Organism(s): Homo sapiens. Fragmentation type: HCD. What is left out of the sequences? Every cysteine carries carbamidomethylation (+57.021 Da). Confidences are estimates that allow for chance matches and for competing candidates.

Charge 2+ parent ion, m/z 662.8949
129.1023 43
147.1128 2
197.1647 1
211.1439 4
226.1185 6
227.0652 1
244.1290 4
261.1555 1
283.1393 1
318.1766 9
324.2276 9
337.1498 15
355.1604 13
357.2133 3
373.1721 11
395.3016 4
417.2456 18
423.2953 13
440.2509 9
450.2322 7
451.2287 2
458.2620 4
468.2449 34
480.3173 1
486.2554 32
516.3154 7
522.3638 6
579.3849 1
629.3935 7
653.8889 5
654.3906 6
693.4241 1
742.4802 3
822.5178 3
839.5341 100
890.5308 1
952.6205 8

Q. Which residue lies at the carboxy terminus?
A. Lysine (K)

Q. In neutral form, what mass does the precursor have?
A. 1323.775 Da, obtained as 2 × (m/z − 1.00728).

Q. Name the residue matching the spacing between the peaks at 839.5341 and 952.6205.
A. Measured gap 113.0864 versus residue mass 113.0841: a match to leucine or isoleucine (L/I).

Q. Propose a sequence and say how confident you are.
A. EDKIPLLVVGNK, 99%

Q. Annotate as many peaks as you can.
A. 129.10 = y1-H2O, 147.11 = y1, 211.14 = int. IP, 227.07 = b2-H2O, 244.13 = y2-NH3, 261.16 = y2, 318.18 = y3, 324.23 = int. IPL, 355.16 = b3-H2O, 357.21 = int. DKI, 373.17 = b3, 417.25 = y4, 423.30 = int. PLLV, 458.26 = a4, 468.24 = b4-H2O, 486.26 = b4, 516.32 = y5, 522.36 = int. PLLVV, 579.38 = int. PLLVVG, 629.39 = y6, 653.89 = prec-H2O++, 654.39 = prec-H2O++ M+1, 742.48 = y7, 839.53 = y8, 890.53 = b8-H2O, 952.62 = y9